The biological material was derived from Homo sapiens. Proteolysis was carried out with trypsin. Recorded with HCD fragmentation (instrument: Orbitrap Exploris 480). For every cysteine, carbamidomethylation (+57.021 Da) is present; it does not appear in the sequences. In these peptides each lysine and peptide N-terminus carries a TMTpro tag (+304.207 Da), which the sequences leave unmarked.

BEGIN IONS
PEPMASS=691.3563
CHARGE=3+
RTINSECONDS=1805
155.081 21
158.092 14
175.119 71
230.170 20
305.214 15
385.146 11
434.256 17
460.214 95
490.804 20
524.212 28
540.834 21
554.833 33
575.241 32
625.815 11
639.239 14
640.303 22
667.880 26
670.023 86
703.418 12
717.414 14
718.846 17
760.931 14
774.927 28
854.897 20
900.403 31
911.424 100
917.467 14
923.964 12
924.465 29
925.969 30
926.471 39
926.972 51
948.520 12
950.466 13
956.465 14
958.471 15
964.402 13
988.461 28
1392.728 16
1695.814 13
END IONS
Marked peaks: y1-NH3 at 158.092, y1 at 175.119, intact tag at 305.214, b1 at 434.256, y4-CH4SO at 460.214, b3²⁺ at 490.804, y4 at 524.212, b4²⁺ at 554.833, y5-CH4SO at 575.241, y5 at 639.239, b6²⁺ at 667.880, precursor-CH4SO³⁺ at 670.023, b7²⁺ at 717.414, b8²⁺ at 774.927, y8-CH4SO at 900.403, y8 at 964.402
Peptide: EKNQPEVDM(ox)SDR
Assignment confidence: very strong
Precursor error: -1.5 ppm | Protein match: Ras suppressor protein 1 (RSU1, Q15404) | Neutral mass: 2071.047 Da | Stretches of unproven order: K2-N3, P5-E6, M9-D11